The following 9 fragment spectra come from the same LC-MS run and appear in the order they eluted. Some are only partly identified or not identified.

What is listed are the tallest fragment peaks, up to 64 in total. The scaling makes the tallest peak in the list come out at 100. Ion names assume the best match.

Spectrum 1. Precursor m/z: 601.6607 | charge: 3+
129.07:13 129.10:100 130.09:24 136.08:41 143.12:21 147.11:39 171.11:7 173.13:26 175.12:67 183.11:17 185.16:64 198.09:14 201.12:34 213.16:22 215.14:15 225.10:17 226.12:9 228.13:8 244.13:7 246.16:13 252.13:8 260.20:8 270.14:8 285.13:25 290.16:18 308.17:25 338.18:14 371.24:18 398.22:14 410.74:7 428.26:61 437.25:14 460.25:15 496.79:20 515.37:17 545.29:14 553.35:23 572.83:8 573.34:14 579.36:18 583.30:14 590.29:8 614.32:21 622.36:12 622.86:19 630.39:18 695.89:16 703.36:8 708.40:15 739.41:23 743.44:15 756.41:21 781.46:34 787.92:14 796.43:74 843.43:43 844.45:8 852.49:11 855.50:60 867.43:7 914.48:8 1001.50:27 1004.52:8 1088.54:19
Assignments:
147.11 y1
579.36 y4
708.40 y5
201.12 b2
553.35 b5
781.46 b7
852.49 b8
129.10 y1-H2O
130.09 y1-NH3
1004.52 y8-H2O
183.11 b2-H2O
437.25 b4-NH3
173.13 a2
136.08 imm(Y)
Match: SLRPVIDANEELYRK - 0.99
Modified residues: none
Monoisotopic mass: 1801.9686 Da
Intensity explained: 29%
From protein: Glutamate dehydrogenase (gdh, C7G5J4)
Residues: 31-45
Organism: Roseburia intestinalis
Specificity: one end was not made by the enzyme

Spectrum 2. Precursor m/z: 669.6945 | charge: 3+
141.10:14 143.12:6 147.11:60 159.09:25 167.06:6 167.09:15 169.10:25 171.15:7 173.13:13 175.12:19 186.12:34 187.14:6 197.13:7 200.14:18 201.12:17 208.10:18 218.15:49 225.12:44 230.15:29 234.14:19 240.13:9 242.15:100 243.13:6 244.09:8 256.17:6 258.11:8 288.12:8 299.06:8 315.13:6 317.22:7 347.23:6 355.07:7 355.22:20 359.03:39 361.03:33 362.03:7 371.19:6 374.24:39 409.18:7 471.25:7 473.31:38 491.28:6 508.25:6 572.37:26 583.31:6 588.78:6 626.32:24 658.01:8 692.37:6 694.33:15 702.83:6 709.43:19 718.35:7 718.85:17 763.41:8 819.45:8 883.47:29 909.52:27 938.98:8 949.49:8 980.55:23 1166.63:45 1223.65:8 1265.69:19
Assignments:
147.11 y1
218.15 y2
317.22 y3
374.24 y4
473.31 y5
572.37 y6
709.43 y7
355.22 y7²⁺
909.52 y9
980.55 y10
1166.63 y11
1265.69 y12
883.47 y16²⁺
242.15 b2
371.19 b3
718.35 b12²⁺
200.14 y2-H2O
201.12 y2-NH3
938.98 y17-NH3²⁺
225.12 b2-NH3
256.17 int(VVG)
258.11 int(QE)
315.13 int(QEG)
409.18 int(AAEH)
471.25 int(GEK[Carbamidomethyl]V)
159.09 imm(W)
Match: LQEGEK[Carbamidomethyl]VWAAEHVVGVAK - 0.65 / LQEGE[Carbamidomethyl]KVWAAEHVVGVAK - 0.10
Too few site-determining ions to place the modification firmly.

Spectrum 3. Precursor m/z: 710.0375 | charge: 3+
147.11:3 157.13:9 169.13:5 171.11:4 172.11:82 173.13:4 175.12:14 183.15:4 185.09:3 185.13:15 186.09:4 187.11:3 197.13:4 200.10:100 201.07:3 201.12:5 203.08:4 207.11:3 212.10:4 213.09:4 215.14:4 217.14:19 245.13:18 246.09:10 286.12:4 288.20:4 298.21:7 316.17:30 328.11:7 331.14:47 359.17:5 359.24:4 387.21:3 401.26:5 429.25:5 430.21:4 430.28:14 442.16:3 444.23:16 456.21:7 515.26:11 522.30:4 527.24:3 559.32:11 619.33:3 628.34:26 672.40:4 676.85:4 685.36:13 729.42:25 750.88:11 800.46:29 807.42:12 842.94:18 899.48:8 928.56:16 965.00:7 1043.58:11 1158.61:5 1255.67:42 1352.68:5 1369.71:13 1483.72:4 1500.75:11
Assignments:
175.12 y1
288.20 y2
359.24 y3
430.28 y4
559.32 y5
672.40 y6
729.42 y7
800.46 y8
928.56 y9
1043.58 y10
522.30 y10²⁺
1158.61 y11
1255.67 y12
1369.71 y13
685.36 y13²⁺
1500.75 y14
750.88 y14²⁺
807.42 y15²⁺
842.94 y16²⁺
899.48 y17²⁺
965.00 y18²⁺
200.10 b2
331.14 b3
444.23 b4
515.26 b5
619.33 y12-H2O²⁺
1352.68 y13-NH3
676.85 y13-NH3²⁺
1483.72 y14-NH3
172.11 a2
157.13 int(LA-CO)
171.11 int(GL)
185.09 int(PD-CO)
185.13 int(LA)
203.08 int(AM)
212.10 int(NP)
213.09 int(PD)
217.14 int(ML-CO)
245.13 int(ML)
246.09 int(MN)
298.21 int(LAI)
316.17 int(AML)
328.11 int(PDD)
359.17 int(IMN)
387.21 int(AMLA)
429.25 int(MLAI)
430.21 int(AIMN)
442.16 int(NPDD)
456.21 int(PDDK)
527.24 int(PDDKA)
Match: [Carbamidomethyl]-AAMLAIMNPDDKAGLEAALR - 0.75

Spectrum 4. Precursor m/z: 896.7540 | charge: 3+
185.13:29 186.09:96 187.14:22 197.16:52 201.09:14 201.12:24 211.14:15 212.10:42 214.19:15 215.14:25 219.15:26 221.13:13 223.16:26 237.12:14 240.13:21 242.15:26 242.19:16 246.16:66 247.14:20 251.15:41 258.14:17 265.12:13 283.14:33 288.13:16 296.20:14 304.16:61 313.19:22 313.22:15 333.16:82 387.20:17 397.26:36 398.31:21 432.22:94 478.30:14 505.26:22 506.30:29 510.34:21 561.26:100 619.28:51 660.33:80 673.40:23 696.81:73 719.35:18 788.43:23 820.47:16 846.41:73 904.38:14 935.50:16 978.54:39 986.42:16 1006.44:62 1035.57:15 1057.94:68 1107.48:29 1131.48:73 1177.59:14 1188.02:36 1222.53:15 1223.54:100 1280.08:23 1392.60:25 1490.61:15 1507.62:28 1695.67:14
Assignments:
304.16 y2
619.28 y4
1392.60 y10
696.81 y10²⁺
904.38 y14²⁺
1057.94 y17²⁺
1131.48 y18²⁺
1188.02 y19²⁺
1223.54 y20²⁺
1280.08 y21²⁺
242.19 b2
313.22 b3
1490.61 y11-NH3
296.20 b3-NH3
214.19 a2
Match: KIALFGSYGWGDGQWMRDWEER with an M+1 precursor - 0.90
Modified residues: none
Monoisotopic mass: 2686.2387 Da
Intensity explained: 27%

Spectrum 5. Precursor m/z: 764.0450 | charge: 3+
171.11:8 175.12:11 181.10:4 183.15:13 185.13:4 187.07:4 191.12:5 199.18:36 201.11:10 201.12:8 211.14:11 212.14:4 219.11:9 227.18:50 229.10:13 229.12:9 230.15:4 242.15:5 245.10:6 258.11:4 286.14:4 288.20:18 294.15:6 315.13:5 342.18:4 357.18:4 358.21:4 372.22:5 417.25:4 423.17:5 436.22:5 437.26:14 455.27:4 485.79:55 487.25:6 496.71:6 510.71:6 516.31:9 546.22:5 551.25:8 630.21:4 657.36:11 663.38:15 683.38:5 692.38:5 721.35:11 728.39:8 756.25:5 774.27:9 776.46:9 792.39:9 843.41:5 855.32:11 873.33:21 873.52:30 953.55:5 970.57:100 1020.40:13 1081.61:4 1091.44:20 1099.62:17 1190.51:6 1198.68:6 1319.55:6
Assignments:
175.12 y1
288.20 y2
417.25 y3
516.31 y4
663.38 y5
776.46 y6
873.52 y7
437.26 y7²⁺
970.57 y8
485.79 y8²⁺
1099.62 y9
1198.68 y10
630.21 b5
774.27 b7
873.33 b8
1020.40 b9
510.71 b9²⁺
1091.44 b10
546.22 b10²⁺
1190.51 b11
1319.55 b12
953.55 y8-NH3
1081.61 y9-H2O
756.25 b7-H2O
855.32 b8-H2O
171.11 int(AV)
183.15 int(PL-CO)
191.12 int(FA-CO)
201.12 int(VE-CO)
211.14 int(PL)
219.11 int(FA)
229.12 int(VE)
358.21 int(PLF)
455.27 int(PPLF)
683.38 int(PPLFVE)
Match: MC[Carbamidomethyl]SHNGSVFAVEPPLFVELR with an M+1 precursor - 0.99
Modified residues: carbamidomethylation on C2
Monoisotopic mass: 2288.1082 Da
Intensity explained: 66%
From protein: Elongation factor P (efp, C7GF78)
Residues: 113-132
Organism: Roseburia intestinalis

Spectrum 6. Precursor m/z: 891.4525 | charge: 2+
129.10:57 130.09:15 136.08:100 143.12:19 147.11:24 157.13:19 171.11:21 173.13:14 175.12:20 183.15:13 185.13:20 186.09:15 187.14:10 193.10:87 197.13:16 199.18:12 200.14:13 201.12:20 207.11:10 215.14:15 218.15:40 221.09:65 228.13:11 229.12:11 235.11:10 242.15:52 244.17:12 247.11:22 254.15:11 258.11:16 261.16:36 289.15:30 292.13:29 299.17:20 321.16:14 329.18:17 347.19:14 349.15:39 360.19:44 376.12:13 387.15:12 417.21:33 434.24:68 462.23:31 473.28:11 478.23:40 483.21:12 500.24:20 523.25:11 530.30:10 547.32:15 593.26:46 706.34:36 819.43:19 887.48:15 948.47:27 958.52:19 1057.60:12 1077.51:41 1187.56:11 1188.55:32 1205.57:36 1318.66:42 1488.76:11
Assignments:
147.11 y1
218.15 y2
347.19 y3
478.23 y4
593.26 y5
706.34 y6
819.43 y7
948.47 y8
1077.51 y9
1205.57 y10
1318.66 y11
1488.76 y13
221.09 b2
292.13 b3
349.15 b4
462.23 b5
129.10 y1-H2O
130.09 y1-NH3
200.14 y2-H2O
201.12 y2-NH3
329.18 y3-H2O
1187.56 y10-H2O
1188.55 y10-NH3
193.10 a2
321.16 a4
434.24 a5
143.12 int(GL-CO)
171.11 int(GL)
207.11 int(YA-CO)
229.12 int(ID)
235.11 int(YA)
242.15 int(LQ)
258.11 int(QE)
376.12 int(DME)
387.15 int(QEE)
500.24 int(LQEE)
136.08 imm(Y)
Match: GYAGLLQEEIIDMEAK with an M+2 precursor - 0.99
Modified residues: none
Monoisotopic mass: 1778.8761 Da
Intensity explained: 71%
From protein: ATP-dependent 6-phosphofructokinase (pfkA, C7G6D2)
Residues: 44-59
Organism: Roseburia intestinalis

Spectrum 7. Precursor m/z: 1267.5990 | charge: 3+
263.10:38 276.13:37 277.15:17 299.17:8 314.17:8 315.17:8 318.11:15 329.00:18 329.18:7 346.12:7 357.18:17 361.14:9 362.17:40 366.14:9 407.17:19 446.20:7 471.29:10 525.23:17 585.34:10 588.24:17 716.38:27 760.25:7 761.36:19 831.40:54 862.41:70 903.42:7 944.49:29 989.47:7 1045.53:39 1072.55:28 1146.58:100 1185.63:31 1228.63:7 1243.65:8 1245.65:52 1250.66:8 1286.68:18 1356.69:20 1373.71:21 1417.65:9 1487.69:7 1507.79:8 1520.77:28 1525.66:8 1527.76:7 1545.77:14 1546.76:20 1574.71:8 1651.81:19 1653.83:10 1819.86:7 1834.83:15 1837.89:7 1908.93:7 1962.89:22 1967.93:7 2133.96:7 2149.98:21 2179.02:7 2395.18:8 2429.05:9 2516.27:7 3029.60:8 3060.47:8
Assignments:
471.29 y4
585.34 y5
716.38 y6
831.40 y7
944.49 y8
1045.53 y9
1146.58 y10
1245.65 y11
1373.71 y12
1520.77 y13
1651.81 y14
1837.89 y16
1908.93 y17
263.10 b2
362.17 b3
525.23 b4
761.36 b6
862.41 b7
1072.55 b9
1185.63 b10
1286.68 b11
1545.77 b14
1834.83 b16
1962.89 b18
1228.63 y11-NH3
1356.69 y12-NH3
1819.86 y16-H2O
1527.76 b14-H2O
276.13 int(FQ)
318.11 int(GEM)
329.18 int(QVT)
361.14 int(TGSD)
407.17 int(MFQ)
Match: DFVYVHTPLITGSDC[Carbamidomethyl]EGAGEMFQVTTLDMNNLPK with an M+1 precursor - 0.99
Modified residues: carbamidomethylation on C15
Monoisotopic mass: 3798.7579 Da
Intensity explained: 73%
From protein: Asparagine--tRNA ligase (asnS, C7G8Y0)
Residues: 153-186
Organism: Roseburia intestinalis

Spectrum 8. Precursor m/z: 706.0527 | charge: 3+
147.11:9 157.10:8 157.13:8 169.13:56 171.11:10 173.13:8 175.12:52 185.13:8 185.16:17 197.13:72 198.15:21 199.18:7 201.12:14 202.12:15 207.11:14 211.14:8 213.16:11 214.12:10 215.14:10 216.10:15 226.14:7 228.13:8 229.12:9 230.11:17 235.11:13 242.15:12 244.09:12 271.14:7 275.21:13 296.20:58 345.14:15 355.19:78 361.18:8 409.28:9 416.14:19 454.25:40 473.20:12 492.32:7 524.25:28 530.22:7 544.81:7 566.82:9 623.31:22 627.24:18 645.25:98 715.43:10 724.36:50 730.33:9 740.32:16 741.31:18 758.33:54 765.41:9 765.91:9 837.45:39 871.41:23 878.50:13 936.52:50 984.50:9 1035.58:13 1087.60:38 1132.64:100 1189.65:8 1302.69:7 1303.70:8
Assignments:
175.12 y1
361.18 y3
524.25 y4
623.31 y5
724.36 y6
837.45 y7
936.52 y8
1035.58 y9
1132.64 y10
566.82 y10²⁺
230.11 b2
345.14 b3
473.20 b4
530.22 b5
645.25 b6
758.33 b7
871.41 b8
984.50 b9
627.24 b6-H2O
740.32 b7-H2O
741.31 b7-NH3
202.12 a2
730.33 a7
169.13 int(PV-CO)
173.13 int(TV-CO)
185.16 int(VI-CO)
197.13 int(PV)
201.12 int(TV)
207.11 int(YA-CO)
211.14 int(IP)
213.16 int(VI)
215.14 int(IT)
216.10 int(DQ-CO)
229.12 int(DL)
235.11 int(YA)
244.09 int(DQ)
296.20 int(PVV)
409.28 int(IPVV)
416.14 int(DQGD)
Match: [Carbamidomethyl]-TADQGDLIIPVVITVYADR - 0.65

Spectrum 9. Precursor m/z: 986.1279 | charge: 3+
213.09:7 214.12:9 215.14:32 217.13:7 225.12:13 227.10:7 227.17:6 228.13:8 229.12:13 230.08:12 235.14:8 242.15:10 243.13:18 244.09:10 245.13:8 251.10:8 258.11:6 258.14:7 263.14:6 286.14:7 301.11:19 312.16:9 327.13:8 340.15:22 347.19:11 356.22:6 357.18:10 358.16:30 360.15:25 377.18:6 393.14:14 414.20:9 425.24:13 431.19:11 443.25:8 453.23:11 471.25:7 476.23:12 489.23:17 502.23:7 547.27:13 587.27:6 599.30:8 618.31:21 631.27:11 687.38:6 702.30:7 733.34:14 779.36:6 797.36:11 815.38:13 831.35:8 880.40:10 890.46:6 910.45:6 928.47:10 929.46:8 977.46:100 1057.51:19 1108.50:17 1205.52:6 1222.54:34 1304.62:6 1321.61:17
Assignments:
347.19 y3
476.23 y4
547.27 y5
618.31 y6
733.34 y7
880.40 y8
977.46 y9
489.23 y9²⁺
1108.50 y10
1222.54 y11
1321.61 y12
243.13 b2
358.16 b3
471.25 b4
599.30 b5
815.38 b7
928.47 b8
1057.51 b9
258.14 y2-H2O
1205.52 y11-NH3
225.12 b2-H2O
340.15 b3-H2O
453.23 b4-H2O
797.36 b7-H2O
910.45 b8-H2O
215.14 a2
443.25 a4
214.12 int(VN)
217.13 int(PF-CO)
229.12 int(ID)
230.08 int(ND)
235.14 int(YV-CO)
242.15 int(IQ)
244.09 int(QD)
245.13 int(PF)
258.11 int(DAA)
263.14 int(YV)
301.11 int(AND)
356.22 int(LEL)
357.18 int(DIQ)
360.15 int(PFD)
377.18 int(YVN)
393.14 int(NDY)
414.20 int(LAND)
431.19 int(PFDA)
502.23 int(PFDAA)
631.27 int(PFDAAE)
Match: EIDIQDTLELANDYVNMPFDAAEAEK with an M+2 precursor - 0.80 / EIDIQDTLELAN[Deamidated]DYVNMPFDAAEAEK with an M+1 precursor - 0.15
The extra dalton could be deamidation or an isotope peak.
From protein: DNA-directed RNA polymerase subunit beta (rpoB, C7GG93)
Residues: 1016-1041
Organism: Roseburia intestinalis

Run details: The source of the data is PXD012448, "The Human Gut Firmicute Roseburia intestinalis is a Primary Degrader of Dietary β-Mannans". The biological material was derived from Roseburia intestinalis L1-82. Conditions of this sample: strain: L1-82; genome: PRJNA30005; medium: YCFA with 0.5% glucose; time: mid-exponential phase. Peptides were generated by digestion with trypsin. Instrument used: Q Exactive. Fragmentation used: HCD.